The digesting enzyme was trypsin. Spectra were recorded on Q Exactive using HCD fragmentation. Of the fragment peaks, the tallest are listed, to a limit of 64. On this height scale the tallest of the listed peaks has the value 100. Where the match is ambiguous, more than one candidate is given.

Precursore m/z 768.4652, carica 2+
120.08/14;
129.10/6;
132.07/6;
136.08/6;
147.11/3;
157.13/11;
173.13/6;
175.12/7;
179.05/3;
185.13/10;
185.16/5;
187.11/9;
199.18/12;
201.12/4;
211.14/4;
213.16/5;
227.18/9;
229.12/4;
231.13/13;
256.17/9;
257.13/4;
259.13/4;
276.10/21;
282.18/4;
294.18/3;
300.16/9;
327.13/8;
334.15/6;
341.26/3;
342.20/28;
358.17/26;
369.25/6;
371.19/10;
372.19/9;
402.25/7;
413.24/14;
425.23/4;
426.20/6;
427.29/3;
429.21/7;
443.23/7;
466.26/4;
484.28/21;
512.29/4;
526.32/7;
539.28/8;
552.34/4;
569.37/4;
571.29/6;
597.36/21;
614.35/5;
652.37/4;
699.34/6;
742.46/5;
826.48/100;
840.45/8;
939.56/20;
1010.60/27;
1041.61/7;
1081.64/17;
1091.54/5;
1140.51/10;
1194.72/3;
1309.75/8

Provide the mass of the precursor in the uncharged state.
Applying (m/z − 1.00728) × 2 yields 1534.916 Da.

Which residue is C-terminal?
R, that is, arginine.

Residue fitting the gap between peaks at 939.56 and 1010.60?
The gap comes to 71.04. The residue that fits is alanine (A), residue mass 71.04.

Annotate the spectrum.
175.12 = y1, 402.25 = y3, 826.48 = y7, 939.56 = y8, 1010.60 = y9, 1081.64 = y10, 1194.72 = y11, 1309.75 = y12, 227.18 = b2, 342.20 = b3, 526.32 = b5, 597.36 = b6, 199.18 = a2, 569.37 = a6, 157.13 = int LA-CO, 185.13 = int LA, 185.16 = int VL-CO, 201.12 = int LD-CO, 211.14 = int LP, 213.16 = int VL, 229.12 = int LD, 256.17 = int LAA, 282.18 = int ALP, 300.16 = int DLA, 369.25 = int LAAL, 371.19 = int DLAA, 413.24 = int LDLA, 652.37 = int PVLDVQ

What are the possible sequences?
ILDLAALPVLDVQR
ID confidence: very high, 99%

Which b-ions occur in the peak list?
b2, b3, b5 and b6.